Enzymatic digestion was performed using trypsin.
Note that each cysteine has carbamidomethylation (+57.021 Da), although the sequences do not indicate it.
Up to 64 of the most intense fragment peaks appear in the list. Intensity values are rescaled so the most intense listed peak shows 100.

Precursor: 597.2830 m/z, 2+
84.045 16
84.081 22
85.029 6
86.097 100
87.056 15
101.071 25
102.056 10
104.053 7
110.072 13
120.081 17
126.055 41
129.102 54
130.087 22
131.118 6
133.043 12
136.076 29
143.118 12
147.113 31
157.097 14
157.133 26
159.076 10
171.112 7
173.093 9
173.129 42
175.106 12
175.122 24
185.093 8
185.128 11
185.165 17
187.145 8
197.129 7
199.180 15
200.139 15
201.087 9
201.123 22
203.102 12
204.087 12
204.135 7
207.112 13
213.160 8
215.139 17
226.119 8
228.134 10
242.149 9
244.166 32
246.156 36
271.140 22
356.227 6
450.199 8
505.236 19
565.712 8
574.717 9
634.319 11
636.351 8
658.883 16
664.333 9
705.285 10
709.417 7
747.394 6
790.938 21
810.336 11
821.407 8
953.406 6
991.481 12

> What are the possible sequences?
TTDEIFQDPK
Reliability: probable

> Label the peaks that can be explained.
84.045: immonium E-H2O; 84.081: immonium K-NH3; 86.097: immonium L/I; 101.071: immonium Q; 102.056: immonium E; 120.081: immonium F; 129.102: y1-H2O+; 130.087: y1-NH3+; 147.113: y1+; 175.106: a2+; 185.093: b2-H2O+; 203.102: b2+; 244.166: y2+; 634.319: y5+; 991.481: y8+

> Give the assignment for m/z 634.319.
m/z 634.319 is identified as y5+, representing the last 5 residues (FQDPK), charge 1+.